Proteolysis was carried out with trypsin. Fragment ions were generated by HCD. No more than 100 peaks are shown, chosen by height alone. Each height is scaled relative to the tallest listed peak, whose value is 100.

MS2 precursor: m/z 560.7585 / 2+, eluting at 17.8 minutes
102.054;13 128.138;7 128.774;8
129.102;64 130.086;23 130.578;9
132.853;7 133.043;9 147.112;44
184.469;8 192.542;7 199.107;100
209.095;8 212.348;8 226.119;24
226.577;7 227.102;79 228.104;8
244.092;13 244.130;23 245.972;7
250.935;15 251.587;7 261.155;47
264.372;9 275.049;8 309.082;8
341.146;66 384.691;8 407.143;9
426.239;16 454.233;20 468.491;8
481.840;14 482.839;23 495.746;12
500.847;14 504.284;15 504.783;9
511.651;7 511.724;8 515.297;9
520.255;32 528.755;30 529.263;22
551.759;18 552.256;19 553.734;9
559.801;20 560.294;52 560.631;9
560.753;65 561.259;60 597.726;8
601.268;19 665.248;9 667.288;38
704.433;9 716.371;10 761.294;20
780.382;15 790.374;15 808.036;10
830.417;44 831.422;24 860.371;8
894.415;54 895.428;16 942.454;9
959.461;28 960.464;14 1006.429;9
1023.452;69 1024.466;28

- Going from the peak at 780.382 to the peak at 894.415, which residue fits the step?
  Gap: 114.033 | Match: asparagine (N) | Residue mass: 114.043

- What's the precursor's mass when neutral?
  1119.502 Da. Working: subtract the proton mass 1.00728 from the m/z, then multiply by 2.

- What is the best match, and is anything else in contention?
  PENIM(ox)C(cam)VNK - confident

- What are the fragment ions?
  a2 199.107, b2 227.102, y8 1023.452, b3 341.146, y1-18 129.102, y7 894.415, y2 261.155, y1 147.112, y7-64 830.417, y5 667.288, y4 520.255, y8-64 959.461, y7-64 M+1 831.422, y2-17 244.130, y1-17 130.086, b6 761.294, b4 454.233, p-18^2+ M+1 552.256, b5 601.268, p-18^2+ 551.759, y6 780.382, y8-64 M+1 960.464, immonium E 102.054, internal EN 244.092, y6-64 716.371, internal M(ox)C(cam)V 407.143, y8-17 1006.429, immonium C(cam) 133.043, b7 860.371, b2-18 209.095, b2 M+1 228.104

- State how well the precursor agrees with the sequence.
  theoretical_mz=560.7599; error=-2.5 ppm.

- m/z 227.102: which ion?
  The annotation at m/z 227.102 is b2, which stands for the first 2 residues (PE), charge 1+.

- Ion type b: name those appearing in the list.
  b2, b3, b4, b5, b6 and b7.